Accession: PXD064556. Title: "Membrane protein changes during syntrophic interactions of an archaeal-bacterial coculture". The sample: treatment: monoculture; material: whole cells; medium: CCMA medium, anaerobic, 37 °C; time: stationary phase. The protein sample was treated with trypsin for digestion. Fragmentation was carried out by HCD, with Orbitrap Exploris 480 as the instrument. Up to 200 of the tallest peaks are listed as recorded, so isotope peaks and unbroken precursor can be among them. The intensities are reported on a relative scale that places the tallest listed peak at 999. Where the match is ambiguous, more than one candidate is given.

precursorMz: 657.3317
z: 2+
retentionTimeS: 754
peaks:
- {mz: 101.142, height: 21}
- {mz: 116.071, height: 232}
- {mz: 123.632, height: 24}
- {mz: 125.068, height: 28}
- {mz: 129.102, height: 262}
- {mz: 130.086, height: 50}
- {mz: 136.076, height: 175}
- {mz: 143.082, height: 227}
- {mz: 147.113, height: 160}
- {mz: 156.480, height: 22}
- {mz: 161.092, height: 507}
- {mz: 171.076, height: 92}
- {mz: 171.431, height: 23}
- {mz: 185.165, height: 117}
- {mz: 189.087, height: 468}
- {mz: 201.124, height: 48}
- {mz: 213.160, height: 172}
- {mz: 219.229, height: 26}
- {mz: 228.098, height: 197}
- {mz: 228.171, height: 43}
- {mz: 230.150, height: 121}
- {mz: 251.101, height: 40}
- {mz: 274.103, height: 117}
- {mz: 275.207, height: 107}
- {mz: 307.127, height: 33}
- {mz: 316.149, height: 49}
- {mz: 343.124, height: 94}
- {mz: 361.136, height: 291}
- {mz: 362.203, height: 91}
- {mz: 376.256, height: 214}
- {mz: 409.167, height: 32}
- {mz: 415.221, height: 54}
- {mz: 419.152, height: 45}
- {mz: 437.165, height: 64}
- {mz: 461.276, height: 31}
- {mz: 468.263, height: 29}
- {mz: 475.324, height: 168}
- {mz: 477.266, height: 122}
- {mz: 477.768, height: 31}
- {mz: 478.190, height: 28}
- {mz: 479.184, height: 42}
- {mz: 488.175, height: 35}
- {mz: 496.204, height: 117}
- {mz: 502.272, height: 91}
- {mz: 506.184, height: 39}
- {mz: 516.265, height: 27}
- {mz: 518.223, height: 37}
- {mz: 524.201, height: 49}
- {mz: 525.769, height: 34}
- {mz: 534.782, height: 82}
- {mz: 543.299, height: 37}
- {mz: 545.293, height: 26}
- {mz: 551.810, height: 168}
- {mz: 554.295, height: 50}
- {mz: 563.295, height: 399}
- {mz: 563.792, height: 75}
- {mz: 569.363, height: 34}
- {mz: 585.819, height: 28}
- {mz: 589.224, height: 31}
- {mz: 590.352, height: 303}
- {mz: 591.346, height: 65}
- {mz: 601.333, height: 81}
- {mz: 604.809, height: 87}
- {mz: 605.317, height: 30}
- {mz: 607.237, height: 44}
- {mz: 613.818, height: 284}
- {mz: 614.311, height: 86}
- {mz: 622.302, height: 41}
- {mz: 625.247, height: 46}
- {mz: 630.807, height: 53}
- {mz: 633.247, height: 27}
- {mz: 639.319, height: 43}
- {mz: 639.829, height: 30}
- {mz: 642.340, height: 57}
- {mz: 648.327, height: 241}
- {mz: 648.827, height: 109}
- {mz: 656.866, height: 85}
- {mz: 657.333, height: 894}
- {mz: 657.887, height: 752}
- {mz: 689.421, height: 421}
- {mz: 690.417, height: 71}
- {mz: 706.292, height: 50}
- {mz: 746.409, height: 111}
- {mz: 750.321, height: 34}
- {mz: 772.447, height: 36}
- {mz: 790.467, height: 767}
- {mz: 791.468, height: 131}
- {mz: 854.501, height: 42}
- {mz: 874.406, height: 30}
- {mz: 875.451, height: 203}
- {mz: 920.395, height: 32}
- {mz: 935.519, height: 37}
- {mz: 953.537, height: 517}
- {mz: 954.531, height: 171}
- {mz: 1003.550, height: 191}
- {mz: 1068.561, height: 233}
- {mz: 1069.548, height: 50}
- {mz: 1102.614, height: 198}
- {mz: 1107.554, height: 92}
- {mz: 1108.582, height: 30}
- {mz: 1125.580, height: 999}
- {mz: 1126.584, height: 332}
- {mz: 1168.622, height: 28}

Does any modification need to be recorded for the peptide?
Modifications to report: none.

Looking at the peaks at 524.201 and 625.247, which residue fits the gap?
Taking the difference yields 101.046, in agreement with threonine (T), residue mass 101.048.

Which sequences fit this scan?
STGDYTVDVTKK [99%]

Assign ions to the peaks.
129.102  y1-18
130.086  y1-17
136.076  immonium Y
147.113  y1
161.092  a2
171.076  b2-18
189.087  b2
201.124  internal TV
228.098  b3-18
230.150  internal TK
274.103  internal TGD
275.207  y2
316.149  internal TVD
343.124  b4-18
361.136  b4
376.256  y3
415.221  internal TVDV
437.165  internal TGDY
468.263  y8-18(2+)
475.324  y4
477.266  y8(2+)
477.768  y8(2+) 13C
496.204  a5
506.184  b5-18
524.201  b5
534.782  y9(2+)
554.295  y10-18(2+)
563.295  y10(2+)
563.792  y10(2+) 13C
590.352  y5
604.809  y11-18(2+)
607.237  b6-18
613.818  y11(2+)
625.247  b6
648.327  parent-18(2+)
648.827  parent-18(2+) 13C
657.333  parent(2+)
689.421  y6
790.467  y7
791.468  y7 13C
920.395  b9-18
935.519  y8-18
953.537  y8
1068.561  y9
1125.580  y10
1126.584  y10 13C

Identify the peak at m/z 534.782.
m/z 534.782: y9(2+), the last 9 residues (DYTVDVTKK), charge 2+.

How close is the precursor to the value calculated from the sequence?
The calculated m/z comes out at 657.3328, for an error of -1.7 ppm.

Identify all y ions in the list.
y1, y2, y3, y4, y5, y6, y7, y8, y9, y10 and y11.

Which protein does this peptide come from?
Cell division protein FtsZ (ftsZ, Q6LXB6, Methanococcus maripaludis), residues 340 to 351.